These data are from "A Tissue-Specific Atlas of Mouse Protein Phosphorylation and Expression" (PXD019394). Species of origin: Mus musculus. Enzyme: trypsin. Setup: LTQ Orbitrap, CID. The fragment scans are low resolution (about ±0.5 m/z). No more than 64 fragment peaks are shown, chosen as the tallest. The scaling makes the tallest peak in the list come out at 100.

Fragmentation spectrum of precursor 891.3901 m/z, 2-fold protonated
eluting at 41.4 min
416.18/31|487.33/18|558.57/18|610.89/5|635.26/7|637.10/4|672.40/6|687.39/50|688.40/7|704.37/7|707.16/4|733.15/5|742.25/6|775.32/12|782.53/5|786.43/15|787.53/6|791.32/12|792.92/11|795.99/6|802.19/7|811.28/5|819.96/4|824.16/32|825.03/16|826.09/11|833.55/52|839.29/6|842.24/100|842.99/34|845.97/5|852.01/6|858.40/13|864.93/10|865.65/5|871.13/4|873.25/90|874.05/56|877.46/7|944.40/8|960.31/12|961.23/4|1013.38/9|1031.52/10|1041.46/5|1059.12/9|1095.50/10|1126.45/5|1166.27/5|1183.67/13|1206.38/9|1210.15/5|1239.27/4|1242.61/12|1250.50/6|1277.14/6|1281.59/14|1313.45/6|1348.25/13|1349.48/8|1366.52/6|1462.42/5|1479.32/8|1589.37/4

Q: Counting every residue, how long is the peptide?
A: 17 residues long.

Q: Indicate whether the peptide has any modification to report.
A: Yes, specifically phosphorylation on S5.

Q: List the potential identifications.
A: EAGDS(ph)PNSASVEAALQR (confidence 0.99)

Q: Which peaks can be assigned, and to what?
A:
- 416.18: y3
- 487.33: y4
- 687.39: y6
- 786.43: y7
- 944.40: y9
- 1031.52: y10
- 1242.61: y12
- 791.32: y15++
- 637.10: b6
- 1095.50: b11
- 1366.52: b14
- 733.15: b7-H2O
- 811.28: b9-H3PO4
- 1126.45: b12-H3PO4
- 1206.38: b12-H2O
- 842.24: p-H3PO4++
- 688.40: y6 isotope
- 787.53: y7 isotope

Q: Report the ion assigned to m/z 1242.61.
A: Peak at m/z 1242.61, assigned y12: the last 12 residues (PNSASVEAALQR), charge 1+.